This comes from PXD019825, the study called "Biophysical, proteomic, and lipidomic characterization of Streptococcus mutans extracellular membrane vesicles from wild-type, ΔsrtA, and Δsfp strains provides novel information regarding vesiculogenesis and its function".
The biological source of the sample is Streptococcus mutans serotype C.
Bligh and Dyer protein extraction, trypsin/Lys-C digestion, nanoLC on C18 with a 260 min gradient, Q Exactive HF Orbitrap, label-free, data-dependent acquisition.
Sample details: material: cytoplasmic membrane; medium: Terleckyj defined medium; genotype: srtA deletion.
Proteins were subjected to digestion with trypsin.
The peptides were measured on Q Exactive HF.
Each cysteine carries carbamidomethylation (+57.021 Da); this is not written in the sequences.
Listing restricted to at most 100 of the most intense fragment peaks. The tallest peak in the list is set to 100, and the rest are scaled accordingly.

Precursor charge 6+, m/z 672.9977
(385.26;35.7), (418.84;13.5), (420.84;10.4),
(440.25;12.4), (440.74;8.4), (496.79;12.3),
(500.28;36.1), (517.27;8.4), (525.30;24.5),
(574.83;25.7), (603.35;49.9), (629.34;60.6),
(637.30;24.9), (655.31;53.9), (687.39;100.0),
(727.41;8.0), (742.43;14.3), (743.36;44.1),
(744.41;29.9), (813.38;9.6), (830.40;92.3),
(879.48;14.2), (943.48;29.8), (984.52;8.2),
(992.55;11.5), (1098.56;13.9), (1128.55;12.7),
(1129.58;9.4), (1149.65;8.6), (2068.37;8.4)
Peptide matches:
  RLFPDIHLGVGPAIQDGFYYDTDNEAGQISNEDLPR - fairly confident
Molecular formula: C179H266N48O59 | Mass error: +3.4 ppm | Matched intensity: 74% | Backbone bonds with an ion: 14 of 35 | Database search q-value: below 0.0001 | Protein match: Threonine--tRNA ligase (thrS, Q8DT12) | Residues: 85-120 | Species: Streptococcus mutans | Neutral mass: 4031.943 Da | Residues whose order the peaks leave open: R1-D5, P12-A13, I14-A26, G27-Q28, N31-E32, L34-R36
Fragment ions:
- 385.26: y3
- 440.25: b7++
- 496.79: b8++
- 500.28: y4
- 525.30: b9++
- 574.83: b10++
- 603.35: b11++
- 629.34: b5
- 687.39: b13++
- 742.43: b6
- 743.36: y6
- 813.38: y7-NH3
- 830.40: y7
- 879.48: b7
- 943.48: y8
- 992.55: b8
- 1128.55: y10